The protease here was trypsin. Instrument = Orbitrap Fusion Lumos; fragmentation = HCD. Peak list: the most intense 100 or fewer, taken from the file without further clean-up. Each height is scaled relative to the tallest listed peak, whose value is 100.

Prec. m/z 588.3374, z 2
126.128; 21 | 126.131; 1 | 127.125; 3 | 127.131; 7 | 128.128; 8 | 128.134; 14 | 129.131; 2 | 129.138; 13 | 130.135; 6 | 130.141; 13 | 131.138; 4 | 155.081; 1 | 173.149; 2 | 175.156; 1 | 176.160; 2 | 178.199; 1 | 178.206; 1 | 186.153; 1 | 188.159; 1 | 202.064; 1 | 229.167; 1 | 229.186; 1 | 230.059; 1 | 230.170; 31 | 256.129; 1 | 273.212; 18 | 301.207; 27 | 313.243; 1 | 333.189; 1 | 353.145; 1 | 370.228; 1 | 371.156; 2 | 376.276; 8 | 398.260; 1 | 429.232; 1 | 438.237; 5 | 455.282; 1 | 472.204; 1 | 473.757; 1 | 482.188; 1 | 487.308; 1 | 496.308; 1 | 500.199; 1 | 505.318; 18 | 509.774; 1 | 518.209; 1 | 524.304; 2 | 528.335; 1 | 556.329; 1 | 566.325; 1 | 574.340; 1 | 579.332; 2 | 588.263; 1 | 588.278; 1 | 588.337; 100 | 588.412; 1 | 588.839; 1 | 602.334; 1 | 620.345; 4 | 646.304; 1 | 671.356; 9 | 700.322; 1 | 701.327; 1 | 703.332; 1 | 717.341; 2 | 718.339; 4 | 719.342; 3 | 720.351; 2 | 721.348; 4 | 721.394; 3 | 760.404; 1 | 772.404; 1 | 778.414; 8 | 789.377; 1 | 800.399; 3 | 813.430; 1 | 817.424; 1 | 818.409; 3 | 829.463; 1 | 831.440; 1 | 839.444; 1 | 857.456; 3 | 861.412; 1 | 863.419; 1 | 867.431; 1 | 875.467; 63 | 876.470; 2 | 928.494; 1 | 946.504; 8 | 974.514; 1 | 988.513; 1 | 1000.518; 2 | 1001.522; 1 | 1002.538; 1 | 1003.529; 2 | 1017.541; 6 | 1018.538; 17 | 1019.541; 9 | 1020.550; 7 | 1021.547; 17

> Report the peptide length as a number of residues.
7 amino acid residues.

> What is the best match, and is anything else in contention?
[+229.1629]-APGTDEK[+229.1629] (prob. 99%)

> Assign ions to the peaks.
tag reporter (126.128); tag reporter (126.131); tag reporter (127.125); tag reporter (127.131); tag reporter (128.128); tag reporter (128.134); tag reporter (129.131); tag reporter (129.138); tag reporter (130.135); tag reporter (130.141); tag reporter (131.138); int. PG (155.081); whole tag (230.170); int. PGT (256.129); a1 (273.212); b1 (301.207); int. PGTD (371.156); y1 (376.276); b2 (398.260); y6-18^2+ (429.232); y6^2+ (438.237); b3 (455.282); y2-18 (487.308); int. PGTDE (500.199); y2 (505.318); a4 (528.335); b4 (556.329); precursor-18^2+ (579.332); precursor^2+ (588.337); precursor^2+ isotope (588.839); y3-18 (602.334); y3 (620.345); b5 (671.356); y4 (721.394); y5-18 (760.404); a6 (772.404); y5 (778.414); b6 (800.399); y6-18 (857.456); y6 (875.467); y6 isotope (876.470)

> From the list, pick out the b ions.
b1, b2, b3, b4, b5 and b6.

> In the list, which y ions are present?
y1, y2, y3, y4, y5 and y6.